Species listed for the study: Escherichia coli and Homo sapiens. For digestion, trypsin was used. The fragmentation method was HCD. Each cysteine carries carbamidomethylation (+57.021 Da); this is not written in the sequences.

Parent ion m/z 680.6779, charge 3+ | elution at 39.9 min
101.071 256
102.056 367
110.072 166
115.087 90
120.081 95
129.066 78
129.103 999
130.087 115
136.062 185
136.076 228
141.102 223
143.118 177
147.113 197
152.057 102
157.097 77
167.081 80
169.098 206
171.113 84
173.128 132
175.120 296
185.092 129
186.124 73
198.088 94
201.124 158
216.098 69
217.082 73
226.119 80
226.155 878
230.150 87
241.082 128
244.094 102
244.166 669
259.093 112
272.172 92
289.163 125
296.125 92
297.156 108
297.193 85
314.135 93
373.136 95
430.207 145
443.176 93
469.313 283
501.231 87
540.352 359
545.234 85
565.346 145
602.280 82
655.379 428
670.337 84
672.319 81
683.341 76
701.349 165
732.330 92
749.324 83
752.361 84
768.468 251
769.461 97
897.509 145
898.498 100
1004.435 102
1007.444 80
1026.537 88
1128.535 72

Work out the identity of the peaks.
y1 +K at 147.113, y2 +P at 244.166, y4 +PK at 469.313, y5 +A at 540.352, y6 +D at 655.379, y7 +I at 768.468, y8 +E at 897.509, y9 +E at 1026.537, y12 2+ +PSE at 670.337, b2 +VT at 201.124, b6 at 701.349, y1-H2O at 129.103, y1-NH3 at 130.087, y2-H2O at 226.155, b6-H2O at 683.341, a2 at 173.128, internal-EPS-H2O at 296.125, internal-APK at 297.193, internal-EPS at 314.135, internal-NEE at 373.136, internal-EEPS at 443.176, internal-KNEE at 501.231, imm(E) at 102.056

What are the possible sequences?
VTKNEEPSEEEIDAPKPK
How sure: 99%

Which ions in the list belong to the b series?
b2 and b6.

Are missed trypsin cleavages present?
Missed cleavage count: 1; located after K3.